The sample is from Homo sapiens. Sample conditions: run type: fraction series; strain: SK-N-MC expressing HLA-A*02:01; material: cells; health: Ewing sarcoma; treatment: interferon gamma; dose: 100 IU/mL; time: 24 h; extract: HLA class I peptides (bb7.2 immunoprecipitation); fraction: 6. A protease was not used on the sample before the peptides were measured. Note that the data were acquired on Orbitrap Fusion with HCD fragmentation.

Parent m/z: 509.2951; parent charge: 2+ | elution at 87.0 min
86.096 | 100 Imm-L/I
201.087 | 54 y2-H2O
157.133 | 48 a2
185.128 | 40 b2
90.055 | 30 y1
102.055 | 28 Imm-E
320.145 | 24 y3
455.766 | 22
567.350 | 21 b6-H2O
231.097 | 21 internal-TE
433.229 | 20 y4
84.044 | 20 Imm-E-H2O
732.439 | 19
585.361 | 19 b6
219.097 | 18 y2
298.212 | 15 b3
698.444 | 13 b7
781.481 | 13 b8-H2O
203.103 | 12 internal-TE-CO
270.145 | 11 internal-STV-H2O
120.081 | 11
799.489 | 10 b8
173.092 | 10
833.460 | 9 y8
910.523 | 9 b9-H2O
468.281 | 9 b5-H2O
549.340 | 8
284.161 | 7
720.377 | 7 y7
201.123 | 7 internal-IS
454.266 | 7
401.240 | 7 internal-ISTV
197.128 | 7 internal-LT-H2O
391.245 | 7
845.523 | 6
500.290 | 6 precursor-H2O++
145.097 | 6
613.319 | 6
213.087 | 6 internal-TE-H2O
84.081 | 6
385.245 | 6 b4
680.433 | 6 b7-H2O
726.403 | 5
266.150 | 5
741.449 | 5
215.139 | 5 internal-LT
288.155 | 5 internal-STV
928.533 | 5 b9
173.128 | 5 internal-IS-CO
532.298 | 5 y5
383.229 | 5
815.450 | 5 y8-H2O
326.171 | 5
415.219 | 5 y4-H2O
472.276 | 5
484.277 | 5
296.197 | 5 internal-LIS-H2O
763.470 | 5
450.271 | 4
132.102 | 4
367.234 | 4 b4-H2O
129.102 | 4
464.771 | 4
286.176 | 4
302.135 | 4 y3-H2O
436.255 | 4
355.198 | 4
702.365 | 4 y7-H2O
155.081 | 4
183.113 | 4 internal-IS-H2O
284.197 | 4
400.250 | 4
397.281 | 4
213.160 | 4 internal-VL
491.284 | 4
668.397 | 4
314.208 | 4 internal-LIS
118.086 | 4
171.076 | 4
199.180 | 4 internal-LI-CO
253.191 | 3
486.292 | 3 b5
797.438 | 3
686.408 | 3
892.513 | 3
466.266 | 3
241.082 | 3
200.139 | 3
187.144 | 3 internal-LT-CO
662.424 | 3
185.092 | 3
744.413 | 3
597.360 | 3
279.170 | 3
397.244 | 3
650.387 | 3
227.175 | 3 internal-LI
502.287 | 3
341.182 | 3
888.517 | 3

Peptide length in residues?
Number of residues: 10.

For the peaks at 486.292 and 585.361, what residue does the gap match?
The interval measures 99.069 and matches valine (V), residue mass 99.068.

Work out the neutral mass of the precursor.
Using (m/z − 1.00728) × 2, the mass is 1016.576 Da.

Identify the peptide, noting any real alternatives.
{"ALISTVLTEA": "99%"}

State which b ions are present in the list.
b2, b3, b4, b5, b6, b7, b8 and b9.

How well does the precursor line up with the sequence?
The computed m/z is 509.2950; the error is therefore +0.3 ppm.

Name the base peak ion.
m/z 86.096 is identified as Imm-L/I, representing the immonium ion of leucine or isoleucine.